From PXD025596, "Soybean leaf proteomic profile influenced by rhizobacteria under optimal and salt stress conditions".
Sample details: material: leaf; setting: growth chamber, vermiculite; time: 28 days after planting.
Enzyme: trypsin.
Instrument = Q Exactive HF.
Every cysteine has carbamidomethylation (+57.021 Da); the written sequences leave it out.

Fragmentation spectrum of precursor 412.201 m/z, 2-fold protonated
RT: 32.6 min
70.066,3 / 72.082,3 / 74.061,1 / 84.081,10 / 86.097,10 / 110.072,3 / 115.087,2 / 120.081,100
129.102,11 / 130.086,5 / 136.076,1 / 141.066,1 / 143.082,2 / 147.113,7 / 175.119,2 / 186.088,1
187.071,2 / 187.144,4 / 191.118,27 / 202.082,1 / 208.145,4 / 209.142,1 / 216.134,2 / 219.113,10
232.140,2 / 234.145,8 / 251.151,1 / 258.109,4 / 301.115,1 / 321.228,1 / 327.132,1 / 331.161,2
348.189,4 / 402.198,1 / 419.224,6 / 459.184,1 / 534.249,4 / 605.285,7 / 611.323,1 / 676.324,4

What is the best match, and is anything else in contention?
FAADANSK
P(correct): 0.99

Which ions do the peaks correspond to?
84.081,imm(K-NH3)
115.087,AA-CO internal
120.081,imm(F)
129.102,y1-H2O+
130.086,y1-NH3+
143.082,AA internal
147.113,y1+
186.088,AN internal
187.071,AD internal
191.118,a2+
202.082,NS internal
216.134,y2-H2O+
219.113,b2+
234.145,y2+
258.109,AAD internal
301.115,DAN internal
331.161,y3-NH3+
348.189,y3+
402.198,y4-NH3+
419.224,y4+
534.249,y5+
605.285,y6+
676.324,y7+

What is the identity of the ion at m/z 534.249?
The ion y5+ gives the peak at m/z 534.249; it corresponds to the last 5 residues (DANSK), charge 1+.

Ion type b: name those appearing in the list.
b2.

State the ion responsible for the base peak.
Ion imm(F) is the peak at m/z 120.081: the immonium ion of phenylalanine.